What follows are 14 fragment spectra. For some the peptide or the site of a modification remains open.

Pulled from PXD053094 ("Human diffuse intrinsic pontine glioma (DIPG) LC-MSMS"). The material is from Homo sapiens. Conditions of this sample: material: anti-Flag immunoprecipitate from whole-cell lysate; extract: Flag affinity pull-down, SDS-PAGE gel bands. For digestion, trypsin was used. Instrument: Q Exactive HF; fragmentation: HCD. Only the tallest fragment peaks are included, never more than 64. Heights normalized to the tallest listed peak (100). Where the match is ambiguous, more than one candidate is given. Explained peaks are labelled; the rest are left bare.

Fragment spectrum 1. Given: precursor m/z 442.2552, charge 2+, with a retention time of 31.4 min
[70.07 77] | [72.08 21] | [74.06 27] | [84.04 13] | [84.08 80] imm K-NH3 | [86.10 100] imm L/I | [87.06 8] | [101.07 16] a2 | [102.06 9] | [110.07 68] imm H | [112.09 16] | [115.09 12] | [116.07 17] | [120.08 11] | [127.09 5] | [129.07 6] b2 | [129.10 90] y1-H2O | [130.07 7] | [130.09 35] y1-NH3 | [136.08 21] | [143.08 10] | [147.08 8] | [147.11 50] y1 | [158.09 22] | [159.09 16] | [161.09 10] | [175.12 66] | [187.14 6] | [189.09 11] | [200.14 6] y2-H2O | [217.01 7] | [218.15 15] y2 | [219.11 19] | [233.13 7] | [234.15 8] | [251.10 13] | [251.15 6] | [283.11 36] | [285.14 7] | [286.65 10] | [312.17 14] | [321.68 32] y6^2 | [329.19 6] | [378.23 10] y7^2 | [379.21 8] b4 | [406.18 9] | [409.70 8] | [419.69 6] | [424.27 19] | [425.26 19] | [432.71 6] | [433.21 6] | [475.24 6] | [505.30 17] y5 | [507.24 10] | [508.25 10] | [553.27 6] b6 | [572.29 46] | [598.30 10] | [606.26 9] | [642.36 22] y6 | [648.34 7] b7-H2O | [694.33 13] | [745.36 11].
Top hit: GAIHSSIAK
ID confidence: confident, 99%
Other contenders: none
Specificity: one end was not made by the enzyme

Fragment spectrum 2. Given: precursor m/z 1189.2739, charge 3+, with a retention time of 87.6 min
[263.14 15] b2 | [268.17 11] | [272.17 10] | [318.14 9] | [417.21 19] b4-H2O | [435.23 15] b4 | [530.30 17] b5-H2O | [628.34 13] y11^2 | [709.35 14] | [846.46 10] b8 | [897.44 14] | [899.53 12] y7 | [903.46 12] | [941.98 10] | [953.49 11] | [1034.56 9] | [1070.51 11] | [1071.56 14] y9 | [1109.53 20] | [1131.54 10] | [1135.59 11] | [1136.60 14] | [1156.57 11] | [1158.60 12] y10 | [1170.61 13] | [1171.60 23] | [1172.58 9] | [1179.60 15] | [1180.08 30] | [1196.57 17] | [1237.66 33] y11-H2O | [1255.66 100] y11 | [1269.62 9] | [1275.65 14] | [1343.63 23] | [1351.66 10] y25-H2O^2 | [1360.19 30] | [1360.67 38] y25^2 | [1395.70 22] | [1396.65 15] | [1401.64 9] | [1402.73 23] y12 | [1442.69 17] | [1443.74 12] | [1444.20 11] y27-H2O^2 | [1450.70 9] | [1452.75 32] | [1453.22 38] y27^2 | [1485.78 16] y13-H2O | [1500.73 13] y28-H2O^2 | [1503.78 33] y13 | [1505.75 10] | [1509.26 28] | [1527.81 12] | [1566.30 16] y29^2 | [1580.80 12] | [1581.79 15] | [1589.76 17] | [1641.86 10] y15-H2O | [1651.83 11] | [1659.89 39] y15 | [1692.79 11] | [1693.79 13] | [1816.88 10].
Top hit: VYATILNAGTN(-17.03)TDGFKEQGVTFPSGDIQEQLIR
ID confidence: doubtful, 25%
Other contenders: VYATILNAGTNTDGFKEQ(-17.03)GVTFPSGDIQEQLIR (doubtful, 15%)

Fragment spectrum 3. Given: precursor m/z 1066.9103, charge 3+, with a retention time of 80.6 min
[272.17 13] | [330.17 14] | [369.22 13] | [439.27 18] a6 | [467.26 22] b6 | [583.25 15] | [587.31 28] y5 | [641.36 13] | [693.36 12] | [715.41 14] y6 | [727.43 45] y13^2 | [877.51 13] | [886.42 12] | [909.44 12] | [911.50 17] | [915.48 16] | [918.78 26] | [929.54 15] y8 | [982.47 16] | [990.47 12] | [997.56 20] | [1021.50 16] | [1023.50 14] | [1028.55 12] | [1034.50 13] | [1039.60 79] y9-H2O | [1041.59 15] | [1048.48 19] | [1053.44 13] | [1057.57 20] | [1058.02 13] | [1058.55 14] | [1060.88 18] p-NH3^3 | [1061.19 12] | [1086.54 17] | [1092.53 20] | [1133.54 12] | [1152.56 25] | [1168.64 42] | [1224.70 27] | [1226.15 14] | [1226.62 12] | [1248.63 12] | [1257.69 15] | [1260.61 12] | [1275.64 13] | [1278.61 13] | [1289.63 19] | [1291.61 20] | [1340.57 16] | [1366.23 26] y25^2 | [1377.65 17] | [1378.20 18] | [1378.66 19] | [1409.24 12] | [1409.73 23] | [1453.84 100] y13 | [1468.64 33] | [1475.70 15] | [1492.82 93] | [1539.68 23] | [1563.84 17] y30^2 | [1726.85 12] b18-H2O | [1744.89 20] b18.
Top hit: AGAGPLPSSESKYEIASVPVSLQTLKPVTDR via the M+1 peak
ID confidence: tentative, 60%
Other contenders: none

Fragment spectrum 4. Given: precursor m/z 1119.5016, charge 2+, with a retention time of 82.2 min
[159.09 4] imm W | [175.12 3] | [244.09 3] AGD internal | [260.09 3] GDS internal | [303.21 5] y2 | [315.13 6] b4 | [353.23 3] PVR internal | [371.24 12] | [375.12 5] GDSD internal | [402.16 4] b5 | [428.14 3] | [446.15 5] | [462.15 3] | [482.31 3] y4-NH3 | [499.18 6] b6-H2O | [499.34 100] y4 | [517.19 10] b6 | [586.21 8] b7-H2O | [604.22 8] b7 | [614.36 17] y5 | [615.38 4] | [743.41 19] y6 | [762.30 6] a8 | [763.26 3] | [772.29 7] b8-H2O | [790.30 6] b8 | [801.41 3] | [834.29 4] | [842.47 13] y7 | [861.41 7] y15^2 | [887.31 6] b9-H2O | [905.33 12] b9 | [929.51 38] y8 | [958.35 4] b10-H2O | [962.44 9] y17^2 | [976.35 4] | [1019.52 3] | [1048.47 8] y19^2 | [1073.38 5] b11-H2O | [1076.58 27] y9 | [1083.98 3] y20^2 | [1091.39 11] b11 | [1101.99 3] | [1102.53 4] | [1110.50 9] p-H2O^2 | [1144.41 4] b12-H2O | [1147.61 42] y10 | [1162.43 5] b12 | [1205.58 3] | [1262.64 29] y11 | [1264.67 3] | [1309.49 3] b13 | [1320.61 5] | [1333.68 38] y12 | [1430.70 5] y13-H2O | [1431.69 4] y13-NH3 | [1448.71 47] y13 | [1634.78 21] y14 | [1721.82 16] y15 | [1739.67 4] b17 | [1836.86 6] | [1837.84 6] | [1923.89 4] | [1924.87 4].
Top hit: AAGDSDSWDADAFSVEDPVRK
ID confidence: confident, 99%
Other contenders: none
Specificity: one end was not made by the enzyme

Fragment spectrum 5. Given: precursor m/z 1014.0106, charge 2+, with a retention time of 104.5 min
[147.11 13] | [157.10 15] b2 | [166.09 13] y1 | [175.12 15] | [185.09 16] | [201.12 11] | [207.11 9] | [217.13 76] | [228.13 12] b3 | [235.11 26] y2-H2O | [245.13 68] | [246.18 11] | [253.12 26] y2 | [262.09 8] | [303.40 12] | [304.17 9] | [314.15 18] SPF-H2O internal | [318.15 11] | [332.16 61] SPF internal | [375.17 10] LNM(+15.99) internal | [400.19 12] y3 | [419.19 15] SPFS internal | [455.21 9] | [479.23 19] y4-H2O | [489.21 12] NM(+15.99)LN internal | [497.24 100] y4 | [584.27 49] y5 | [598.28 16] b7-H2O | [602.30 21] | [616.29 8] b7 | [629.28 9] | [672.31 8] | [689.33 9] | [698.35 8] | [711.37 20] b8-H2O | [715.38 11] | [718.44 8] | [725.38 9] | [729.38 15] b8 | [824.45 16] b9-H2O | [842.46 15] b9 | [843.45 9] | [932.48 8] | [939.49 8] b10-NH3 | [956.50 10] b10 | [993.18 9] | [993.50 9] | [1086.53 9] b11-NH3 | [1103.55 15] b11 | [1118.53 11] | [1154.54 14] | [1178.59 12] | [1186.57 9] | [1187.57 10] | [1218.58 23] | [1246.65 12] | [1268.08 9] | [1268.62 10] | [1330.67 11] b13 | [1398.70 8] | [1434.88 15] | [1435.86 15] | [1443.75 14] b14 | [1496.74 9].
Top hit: VGASEATLLNM(+15.99)LNISPFSF
ID confidence: confident, 99%
Other contenders: none
Specificity: one end was not made by the enzyme

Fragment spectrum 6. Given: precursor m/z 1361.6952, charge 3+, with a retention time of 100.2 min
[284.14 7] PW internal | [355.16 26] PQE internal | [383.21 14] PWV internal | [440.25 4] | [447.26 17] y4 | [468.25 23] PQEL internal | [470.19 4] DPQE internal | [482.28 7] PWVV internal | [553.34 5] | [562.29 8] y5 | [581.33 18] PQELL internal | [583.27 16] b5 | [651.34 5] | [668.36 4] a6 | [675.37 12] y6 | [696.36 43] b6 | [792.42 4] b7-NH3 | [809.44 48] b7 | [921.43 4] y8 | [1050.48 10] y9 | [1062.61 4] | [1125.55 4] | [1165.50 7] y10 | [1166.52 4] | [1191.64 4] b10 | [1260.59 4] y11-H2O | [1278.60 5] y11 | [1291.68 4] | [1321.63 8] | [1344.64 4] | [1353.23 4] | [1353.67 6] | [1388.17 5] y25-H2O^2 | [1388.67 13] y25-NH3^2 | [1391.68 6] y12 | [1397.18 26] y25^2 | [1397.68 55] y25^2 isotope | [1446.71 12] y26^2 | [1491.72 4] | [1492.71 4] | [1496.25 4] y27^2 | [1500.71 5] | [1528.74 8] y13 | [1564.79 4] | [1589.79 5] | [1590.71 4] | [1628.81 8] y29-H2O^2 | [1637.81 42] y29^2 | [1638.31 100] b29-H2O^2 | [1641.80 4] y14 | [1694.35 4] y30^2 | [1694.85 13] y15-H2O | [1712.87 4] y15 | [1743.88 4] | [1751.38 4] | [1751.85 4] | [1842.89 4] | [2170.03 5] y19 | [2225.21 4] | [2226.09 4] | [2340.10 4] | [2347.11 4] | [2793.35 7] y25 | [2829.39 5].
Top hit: LDPQELLPWVVPNNQGIAQEEALHLIDEMDLN(+0.98)GDKK
ID confidence: confident, 99%
Other contenders: none

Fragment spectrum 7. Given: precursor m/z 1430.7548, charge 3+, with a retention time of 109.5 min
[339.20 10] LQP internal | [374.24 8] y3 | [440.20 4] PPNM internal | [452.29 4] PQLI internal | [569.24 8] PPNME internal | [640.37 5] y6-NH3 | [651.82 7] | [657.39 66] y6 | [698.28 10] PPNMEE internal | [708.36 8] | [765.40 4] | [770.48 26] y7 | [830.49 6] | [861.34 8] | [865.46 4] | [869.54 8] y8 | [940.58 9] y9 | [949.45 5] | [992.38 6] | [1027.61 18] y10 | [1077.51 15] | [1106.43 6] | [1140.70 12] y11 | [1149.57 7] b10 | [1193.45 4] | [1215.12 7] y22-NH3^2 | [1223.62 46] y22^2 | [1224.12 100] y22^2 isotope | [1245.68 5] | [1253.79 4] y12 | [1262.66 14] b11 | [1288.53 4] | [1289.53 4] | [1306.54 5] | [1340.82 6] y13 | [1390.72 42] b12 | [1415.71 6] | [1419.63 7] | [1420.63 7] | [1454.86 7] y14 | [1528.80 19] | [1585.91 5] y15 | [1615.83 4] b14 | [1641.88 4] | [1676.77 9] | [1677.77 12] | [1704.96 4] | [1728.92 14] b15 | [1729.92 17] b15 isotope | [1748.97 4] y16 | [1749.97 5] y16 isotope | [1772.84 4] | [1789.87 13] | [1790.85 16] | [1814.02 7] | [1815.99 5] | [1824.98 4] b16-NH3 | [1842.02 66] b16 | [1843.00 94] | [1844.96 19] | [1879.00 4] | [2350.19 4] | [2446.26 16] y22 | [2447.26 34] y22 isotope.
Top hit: SLLPADC(+71.04)QIHLQPQLIPPNMEEYMNSLLSAVLPSVLNK via the M+3 peak
ID confidence: fairly confident, 85%
Other contenders: none

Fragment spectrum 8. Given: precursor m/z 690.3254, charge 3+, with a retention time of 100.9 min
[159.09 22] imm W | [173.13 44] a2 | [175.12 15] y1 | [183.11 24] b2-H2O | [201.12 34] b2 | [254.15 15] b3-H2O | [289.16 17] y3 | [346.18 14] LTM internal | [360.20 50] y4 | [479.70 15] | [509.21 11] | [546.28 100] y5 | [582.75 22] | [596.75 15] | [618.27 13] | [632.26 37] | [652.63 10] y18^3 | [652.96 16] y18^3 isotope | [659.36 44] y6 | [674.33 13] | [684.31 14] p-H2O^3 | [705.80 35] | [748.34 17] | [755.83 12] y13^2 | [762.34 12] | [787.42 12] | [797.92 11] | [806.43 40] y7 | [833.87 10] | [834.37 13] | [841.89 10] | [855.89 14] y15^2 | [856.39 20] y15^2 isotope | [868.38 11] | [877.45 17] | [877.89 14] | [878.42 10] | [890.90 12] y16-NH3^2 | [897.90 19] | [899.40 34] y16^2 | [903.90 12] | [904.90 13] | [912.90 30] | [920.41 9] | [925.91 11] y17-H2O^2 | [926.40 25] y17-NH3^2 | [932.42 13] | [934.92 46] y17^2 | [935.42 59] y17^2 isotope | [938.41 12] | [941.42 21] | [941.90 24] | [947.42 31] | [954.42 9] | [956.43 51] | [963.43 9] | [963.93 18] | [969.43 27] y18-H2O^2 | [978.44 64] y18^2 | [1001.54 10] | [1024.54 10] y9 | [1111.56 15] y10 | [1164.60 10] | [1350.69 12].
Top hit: LSASSLTMESFAFLWAGGR + a potassium ion in place of a proton (+37.956 Da) (site open)
ID confidence: fairly confident, 90%
Other contenders: none

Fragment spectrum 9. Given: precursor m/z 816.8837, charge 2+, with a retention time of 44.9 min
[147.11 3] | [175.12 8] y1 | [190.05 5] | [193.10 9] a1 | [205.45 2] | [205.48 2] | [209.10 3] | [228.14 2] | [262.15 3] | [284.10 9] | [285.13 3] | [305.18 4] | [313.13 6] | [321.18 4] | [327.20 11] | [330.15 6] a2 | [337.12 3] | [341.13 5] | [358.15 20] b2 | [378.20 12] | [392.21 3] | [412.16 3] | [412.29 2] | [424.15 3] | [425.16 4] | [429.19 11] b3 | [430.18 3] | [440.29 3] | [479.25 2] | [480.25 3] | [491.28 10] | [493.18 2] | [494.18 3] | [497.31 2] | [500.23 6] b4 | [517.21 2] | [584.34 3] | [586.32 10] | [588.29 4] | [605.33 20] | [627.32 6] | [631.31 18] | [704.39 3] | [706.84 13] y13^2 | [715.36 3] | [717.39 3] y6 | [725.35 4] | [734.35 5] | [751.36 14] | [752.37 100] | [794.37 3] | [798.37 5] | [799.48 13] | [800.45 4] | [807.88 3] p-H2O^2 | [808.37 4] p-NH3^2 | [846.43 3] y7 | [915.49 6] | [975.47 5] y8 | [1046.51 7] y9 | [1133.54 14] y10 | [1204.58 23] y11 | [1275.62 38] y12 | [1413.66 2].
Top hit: (+57.02)-YHAASAEEQATIER
ID confidence: leaning, 80%
Other contenders: none

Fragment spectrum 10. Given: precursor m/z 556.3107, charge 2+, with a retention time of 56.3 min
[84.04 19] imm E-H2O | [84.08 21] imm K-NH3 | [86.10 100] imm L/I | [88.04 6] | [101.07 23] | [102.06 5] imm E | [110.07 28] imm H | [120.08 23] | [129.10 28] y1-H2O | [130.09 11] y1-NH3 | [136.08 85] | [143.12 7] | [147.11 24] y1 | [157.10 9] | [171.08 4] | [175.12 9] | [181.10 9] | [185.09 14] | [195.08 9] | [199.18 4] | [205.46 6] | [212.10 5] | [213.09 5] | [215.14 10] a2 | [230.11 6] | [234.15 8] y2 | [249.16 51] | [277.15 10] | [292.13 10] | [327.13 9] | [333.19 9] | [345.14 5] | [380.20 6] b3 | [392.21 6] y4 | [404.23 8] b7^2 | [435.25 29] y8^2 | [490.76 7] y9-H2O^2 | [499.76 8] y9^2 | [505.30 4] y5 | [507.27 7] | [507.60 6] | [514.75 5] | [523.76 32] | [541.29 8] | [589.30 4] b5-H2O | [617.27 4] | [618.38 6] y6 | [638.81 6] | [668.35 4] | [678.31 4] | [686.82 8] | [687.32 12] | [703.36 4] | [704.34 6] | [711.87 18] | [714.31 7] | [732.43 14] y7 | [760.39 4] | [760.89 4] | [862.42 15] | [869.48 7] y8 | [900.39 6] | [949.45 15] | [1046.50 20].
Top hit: IEHNLLSASK
ID confidence: confident, 99%
Other contenders: none
Specificity: one end was not made by the enzyme

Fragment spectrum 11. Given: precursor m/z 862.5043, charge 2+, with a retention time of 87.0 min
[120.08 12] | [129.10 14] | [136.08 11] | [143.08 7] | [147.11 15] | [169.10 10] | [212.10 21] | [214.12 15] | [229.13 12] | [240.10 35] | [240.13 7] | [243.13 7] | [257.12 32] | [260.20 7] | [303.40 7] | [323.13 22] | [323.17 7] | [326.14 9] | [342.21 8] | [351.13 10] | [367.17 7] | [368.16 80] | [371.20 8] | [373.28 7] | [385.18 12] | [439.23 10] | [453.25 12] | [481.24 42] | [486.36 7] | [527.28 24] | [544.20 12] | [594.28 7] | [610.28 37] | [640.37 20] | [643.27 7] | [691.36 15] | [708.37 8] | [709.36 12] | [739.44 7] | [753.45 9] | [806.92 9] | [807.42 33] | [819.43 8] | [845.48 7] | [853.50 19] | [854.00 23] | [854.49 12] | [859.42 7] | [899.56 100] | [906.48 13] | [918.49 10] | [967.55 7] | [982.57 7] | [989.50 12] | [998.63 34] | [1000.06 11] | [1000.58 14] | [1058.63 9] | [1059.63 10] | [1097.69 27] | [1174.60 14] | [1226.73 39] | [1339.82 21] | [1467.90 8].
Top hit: none found

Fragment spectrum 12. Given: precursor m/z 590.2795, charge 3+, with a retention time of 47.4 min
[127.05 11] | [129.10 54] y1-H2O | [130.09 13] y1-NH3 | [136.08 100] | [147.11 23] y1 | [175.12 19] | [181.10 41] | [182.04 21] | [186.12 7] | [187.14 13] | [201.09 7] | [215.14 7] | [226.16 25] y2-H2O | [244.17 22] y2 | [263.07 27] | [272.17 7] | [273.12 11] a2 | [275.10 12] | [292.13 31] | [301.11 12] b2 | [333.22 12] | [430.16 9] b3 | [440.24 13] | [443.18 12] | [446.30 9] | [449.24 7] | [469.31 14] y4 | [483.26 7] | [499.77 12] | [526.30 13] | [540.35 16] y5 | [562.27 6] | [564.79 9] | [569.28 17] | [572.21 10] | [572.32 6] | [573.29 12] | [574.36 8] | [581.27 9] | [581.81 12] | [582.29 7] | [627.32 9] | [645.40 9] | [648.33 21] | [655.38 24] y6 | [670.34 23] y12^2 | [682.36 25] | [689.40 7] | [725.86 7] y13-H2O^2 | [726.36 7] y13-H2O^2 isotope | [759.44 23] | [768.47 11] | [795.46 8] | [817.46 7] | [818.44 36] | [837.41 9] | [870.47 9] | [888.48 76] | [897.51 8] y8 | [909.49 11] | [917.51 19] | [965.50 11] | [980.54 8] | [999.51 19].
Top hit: (+57.02)-NEEPSEEEIDAPKPK
ID confidence: leaning, 75%
Other contenders: none

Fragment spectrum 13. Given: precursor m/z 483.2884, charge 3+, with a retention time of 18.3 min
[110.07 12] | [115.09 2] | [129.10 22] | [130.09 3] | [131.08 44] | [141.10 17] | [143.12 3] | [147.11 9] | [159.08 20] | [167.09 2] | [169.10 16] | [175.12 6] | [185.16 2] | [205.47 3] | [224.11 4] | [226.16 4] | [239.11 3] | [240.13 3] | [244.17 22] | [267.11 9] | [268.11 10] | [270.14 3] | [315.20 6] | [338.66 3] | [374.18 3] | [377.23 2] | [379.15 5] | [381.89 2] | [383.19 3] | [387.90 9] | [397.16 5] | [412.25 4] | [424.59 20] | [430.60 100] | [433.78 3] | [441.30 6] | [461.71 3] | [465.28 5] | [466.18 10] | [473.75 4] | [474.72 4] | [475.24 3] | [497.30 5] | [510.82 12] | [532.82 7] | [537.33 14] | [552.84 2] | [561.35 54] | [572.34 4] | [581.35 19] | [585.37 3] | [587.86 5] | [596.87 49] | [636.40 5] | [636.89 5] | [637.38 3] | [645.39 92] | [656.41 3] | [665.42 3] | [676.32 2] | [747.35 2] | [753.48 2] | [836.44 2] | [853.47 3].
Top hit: no confident match

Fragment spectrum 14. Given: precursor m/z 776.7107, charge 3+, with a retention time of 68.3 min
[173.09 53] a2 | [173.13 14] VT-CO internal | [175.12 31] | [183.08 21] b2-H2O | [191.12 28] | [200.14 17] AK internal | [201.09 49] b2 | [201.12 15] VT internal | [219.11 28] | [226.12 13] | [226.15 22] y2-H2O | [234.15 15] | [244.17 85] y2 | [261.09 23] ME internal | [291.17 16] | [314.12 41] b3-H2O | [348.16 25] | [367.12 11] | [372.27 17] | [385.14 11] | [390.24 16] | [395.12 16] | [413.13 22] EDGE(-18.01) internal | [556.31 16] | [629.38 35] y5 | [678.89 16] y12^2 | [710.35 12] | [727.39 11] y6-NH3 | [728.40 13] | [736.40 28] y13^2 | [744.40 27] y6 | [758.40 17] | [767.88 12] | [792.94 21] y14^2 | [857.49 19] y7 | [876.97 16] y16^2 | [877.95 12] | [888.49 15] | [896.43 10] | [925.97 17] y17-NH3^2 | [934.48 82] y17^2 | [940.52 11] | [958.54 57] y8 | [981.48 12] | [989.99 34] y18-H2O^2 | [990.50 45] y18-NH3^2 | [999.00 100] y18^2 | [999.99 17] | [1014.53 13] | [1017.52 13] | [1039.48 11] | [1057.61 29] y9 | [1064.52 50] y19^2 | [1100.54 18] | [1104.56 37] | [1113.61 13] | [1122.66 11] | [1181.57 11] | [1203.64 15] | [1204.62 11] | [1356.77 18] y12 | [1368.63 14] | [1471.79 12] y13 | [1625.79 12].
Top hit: EAMEDGE(-18.01)IDGNKVTLDWAKPK
ID confidence: leaning, 70%
Other contenders: EAMED(-18.01)GEIDGNKVTLDWAKPK (doubtful, 15%)